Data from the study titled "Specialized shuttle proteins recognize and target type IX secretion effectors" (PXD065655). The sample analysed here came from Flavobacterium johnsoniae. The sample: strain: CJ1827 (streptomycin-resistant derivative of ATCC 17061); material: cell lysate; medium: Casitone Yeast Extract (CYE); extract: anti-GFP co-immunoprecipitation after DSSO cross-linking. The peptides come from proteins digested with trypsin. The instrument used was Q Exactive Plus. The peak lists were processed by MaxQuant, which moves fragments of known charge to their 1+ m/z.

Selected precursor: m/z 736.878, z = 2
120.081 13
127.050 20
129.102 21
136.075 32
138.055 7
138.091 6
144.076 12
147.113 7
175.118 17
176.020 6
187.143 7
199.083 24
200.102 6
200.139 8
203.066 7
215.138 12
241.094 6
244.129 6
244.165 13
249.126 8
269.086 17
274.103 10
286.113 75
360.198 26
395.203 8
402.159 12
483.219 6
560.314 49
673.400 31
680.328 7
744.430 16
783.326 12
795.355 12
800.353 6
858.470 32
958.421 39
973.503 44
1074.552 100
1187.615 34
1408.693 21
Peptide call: [Carbamidomethyl]-NNLTDNAISIGQR (0.60)
Annotated peaks: 175.118 = y1, 360.198 = y3, 560.314 = y5, 673.400 = y6, 744.430 = y7, 858.470 = y8, 973.503 = y9, 1074.552 = y10, 286.113 = b2, 800.353 = b7, 269.086 = b2-17, 483.219 = b4-17, 783.326 = b7-17, 144.076 = a1, 187.143 = internal-LT-28, 215.138 = internal-LT, 402.159 = internal-TDNA